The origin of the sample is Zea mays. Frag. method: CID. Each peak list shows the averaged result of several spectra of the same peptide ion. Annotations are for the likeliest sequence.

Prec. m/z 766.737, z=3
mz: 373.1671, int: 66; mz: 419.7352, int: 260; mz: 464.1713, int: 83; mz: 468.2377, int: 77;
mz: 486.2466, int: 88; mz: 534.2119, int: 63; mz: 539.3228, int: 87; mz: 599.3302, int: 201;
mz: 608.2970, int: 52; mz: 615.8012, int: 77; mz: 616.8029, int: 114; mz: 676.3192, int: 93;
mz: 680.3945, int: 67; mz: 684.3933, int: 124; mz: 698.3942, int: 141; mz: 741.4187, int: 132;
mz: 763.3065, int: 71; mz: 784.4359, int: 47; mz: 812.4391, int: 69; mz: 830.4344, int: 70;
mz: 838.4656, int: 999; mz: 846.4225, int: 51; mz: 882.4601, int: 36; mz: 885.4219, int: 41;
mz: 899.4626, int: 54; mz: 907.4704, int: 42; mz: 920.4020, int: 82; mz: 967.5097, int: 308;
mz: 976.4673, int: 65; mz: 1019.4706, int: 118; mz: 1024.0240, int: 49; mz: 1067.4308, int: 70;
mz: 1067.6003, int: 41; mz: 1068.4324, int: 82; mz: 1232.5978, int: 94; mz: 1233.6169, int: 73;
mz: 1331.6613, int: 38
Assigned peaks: 684.3933 y6 | 741.4187 y7 +G | 838.4656 y8 +P | 419.7352 y8(2+) | 967.5097 y9 +E | 373.1671 b4 | 486.2466 b5 +I | 599.3302 b6 +L | 698.3942 b7 +V | 812.4391 b8 +N | 899.4626 b9 +S | 1232.5978 b12 +FDA | 1331.6613 b13 +V | 468.2377 b5-18 | 680.3945 b7-18 | 784.4359 a8 | 464.1713 NSFD internal | 1233.6169 b12 iso1
Best candidate: EATAILVNSFDAVEPGPAEVLR - firm
PTMs: none | Molecular formula: C102H164N26O34 | Calculated monoisotopic mass: 2297.1903 Da | Backbone bonds with an ion: 11 of 21